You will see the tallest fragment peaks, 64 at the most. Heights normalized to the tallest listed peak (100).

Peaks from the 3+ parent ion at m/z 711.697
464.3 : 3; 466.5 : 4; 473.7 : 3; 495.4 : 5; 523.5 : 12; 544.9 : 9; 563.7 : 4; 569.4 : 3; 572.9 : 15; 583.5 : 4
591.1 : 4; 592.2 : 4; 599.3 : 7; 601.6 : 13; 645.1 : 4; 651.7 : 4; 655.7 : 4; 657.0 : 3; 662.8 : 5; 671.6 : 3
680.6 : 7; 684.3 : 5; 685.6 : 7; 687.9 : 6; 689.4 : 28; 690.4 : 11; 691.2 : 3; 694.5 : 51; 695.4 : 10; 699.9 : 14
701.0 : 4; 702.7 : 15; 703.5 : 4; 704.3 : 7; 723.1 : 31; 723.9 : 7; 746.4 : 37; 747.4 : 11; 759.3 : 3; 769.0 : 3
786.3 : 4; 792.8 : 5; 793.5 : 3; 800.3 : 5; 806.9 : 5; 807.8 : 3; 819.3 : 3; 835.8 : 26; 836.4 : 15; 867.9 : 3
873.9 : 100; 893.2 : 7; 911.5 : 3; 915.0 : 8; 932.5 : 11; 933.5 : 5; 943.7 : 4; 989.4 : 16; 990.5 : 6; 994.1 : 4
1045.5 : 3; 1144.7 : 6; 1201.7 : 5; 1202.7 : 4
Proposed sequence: RVVLTSSC(cam)AAVGWGPGADTTK (99%)
Mods: carbamidomethylation on C8
Elemental formula: C91H149N27O30S
Theoretical neutral mass: 2132.0684 Da
Matched intensity: 50%
Order taken from the database: R1-T5, S6-A10, P15-A17, D18-T20
Assignments:
- 464.3: y4
- 689.4: y7 +PGA
- 746.4: y8 +G
- 932.5: y9 +W
- 989.4: y10 +G
- 495.4: y10++
- 544.9: y11++ +V
- 569.4: b5
- 1045.5: b10
- 523.5: b10++
- 1144.7: b11 +V
- 572.9: b11++
- 1201.7: b12 +G
- 601.6: b12++
- 694.5: b13++ +W
- 723.1: b14++ +G
- 835.8: b17++ +PGA
- 994.1: b20++ +DTT
- 690.4: y7 isotope
- 747.4: y8 isotope
- 933.5: y9 isotope
- 990.5: y10 isotope
- 1202.7: b12 isotope

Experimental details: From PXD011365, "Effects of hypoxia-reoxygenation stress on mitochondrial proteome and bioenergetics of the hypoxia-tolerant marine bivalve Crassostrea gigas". Sample source (organism): Magallana gigas. Experimental condition: material: gill mitochondria; extract: phosphoprotein-enriched mitochondrial proteins. Proteins were subjected to digestion with trypsin. Fragment m/z values are accurate only to about 0.5.